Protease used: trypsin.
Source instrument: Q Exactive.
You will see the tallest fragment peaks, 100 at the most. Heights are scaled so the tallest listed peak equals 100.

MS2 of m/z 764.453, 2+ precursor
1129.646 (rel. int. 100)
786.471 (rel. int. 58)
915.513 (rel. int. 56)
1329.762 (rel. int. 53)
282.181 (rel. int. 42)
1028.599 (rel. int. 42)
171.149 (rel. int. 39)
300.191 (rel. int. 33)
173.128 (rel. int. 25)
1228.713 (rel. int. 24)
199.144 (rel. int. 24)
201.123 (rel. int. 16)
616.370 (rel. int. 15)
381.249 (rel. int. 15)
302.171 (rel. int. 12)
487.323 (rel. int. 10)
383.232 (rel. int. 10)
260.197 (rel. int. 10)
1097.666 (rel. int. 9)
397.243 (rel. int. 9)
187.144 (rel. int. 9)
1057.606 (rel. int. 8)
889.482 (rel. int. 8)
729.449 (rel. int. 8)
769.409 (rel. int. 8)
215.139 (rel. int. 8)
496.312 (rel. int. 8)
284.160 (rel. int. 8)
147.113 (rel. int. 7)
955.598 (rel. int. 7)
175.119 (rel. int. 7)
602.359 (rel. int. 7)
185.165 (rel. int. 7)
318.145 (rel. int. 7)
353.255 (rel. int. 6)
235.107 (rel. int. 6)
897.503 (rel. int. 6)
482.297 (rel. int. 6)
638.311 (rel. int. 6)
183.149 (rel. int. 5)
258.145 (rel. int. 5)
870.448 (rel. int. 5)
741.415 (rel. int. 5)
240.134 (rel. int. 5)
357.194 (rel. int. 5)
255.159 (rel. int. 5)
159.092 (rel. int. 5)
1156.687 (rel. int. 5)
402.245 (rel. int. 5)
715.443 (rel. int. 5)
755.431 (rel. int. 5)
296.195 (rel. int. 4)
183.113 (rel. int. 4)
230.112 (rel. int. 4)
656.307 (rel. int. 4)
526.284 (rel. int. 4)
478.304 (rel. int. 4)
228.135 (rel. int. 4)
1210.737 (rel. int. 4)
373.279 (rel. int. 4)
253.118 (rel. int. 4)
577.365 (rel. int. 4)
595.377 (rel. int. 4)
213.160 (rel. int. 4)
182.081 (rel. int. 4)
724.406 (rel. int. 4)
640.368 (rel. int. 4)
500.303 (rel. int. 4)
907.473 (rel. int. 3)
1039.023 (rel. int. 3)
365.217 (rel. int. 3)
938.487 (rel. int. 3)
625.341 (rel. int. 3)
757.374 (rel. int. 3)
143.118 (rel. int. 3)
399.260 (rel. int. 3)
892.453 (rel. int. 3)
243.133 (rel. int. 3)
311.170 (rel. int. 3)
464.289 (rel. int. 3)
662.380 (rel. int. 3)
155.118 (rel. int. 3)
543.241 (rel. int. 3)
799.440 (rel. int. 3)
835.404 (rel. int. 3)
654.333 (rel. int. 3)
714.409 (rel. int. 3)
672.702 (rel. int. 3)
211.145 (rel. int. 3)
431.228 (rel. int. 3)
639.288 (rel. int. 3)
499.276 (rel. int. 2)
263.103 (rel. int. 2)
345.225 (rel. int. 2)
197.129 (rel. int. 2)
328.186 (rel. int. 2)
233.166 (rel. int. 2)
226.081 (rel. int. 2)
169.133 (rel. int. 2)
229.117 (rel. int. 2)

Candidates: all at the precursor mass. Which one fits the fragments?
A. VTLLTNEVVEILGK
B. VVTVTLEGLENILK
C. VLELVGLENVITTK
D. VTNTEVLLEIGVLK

B; VVTVTLEGLENILK. Compare the matched b and y ions: 2 for A, 16 for B, 2 for C and 3 for D.

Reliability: 99%
Peaks accounted for:
* 147.113 = y1
* 171.149 = a2
* 187.144 = int. TL-CO
* 197.129 = int. TL-H2O
* 199.144 = b2
* 215.139 = int. TL
* 228.135 = int. NI
* 243.133 = int. LE
* 260.197 = y2
* 282.181 = b3-H2O
* 284.160 = int. TVT-H2O
* 300.191 = b3
* 302.171 = int. TVT
* 373.279 = y3
* 381.249 = b4-H2O
* 399.260 = b4
* 482.297 = b5-H2O
* 487.323 = y4
* 500.303 = b5
* 595.377 = b6-H2O
* 616.370 = y5
* 729.449 = y6
* 786.471 = y7
* 897.503 = y8-H2O
* 915.513 = y8
* 1028.599 = y9
* 1129.646 = y10
* 1228.713 = y11
* 1329.762 = y12
Probably mixed in: LSGLVNNLISIGLGR (2+), giving y1 175.119, b2 201.123, b3 258.145, y3 345.225, y4 402.245, y6 602.359, y7 715.443